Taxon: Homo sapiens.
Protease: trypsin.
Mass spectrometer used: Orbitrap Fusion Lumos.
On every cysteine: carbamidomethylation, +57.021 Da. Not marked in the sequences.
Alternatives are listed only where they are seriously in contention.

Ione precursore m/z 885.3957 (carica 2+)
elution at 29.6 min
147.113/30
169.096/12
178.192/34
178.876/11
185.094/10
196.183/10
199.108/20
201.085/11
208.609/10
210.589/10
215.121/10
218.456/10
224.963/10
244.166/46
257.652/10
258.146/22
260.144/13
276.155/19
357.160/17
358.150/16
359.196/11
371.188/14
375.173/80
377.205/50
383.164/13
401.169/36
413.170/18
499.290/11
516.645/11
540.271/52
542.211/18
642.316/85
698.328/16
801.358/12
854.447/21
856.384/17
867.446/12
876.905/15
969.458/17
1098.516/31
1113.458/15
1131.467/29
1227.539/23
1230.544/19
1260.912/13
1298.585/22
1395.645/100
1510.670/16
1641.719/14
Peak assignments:
| m/z | ion |
|---|---|
| 1395.645 | y12 |
| 375.173 | b3 |
| 540.271 | y4 |
| 377.205 | y3 |
| 401.169 | b7++ |
| 1098.516 | y9 |
| 147.113 | y1 |
| 1131.467 | b10 |
| 1227.539 | y10 |
| 258.146 | y2-H2O |
| 1298.585 | y11 |
| 854.447 | y7 |
| 276.155 | y2 |
| 1230.544 | b11 |
| 413.170 | int(DPAE) |
| 542.211 | int(PAEED) |
| 357.160 | b3-H2O |
| 969.458 | y8 |
| 358.150 | b3-NH3 |
| 698.328 | y12++ |
| 1510.670 | y13 |
| 1113.458 | b10-H2O |
| 876.905 | precursor-NH3++ |
| 1641.719 | y14 |
| 260.144 | b2 |
| 801.358 | b7 |
| 359.196 | y3-H2O |
Potential peptides:
  KMDPAEEDTNVYTEK (high)
Modified residues: none | Theoretical neutral mass: 1768.7825 Da | Error: -3.2 ppm | Intensity explained: 65% | Backbone bonds with an ion: 13 of 14 | From protein: Syndecan-2 (SDC2, P34741) | Location: 120-134 | Organism: Homo sapiens | Observed mass: 1768.777 Da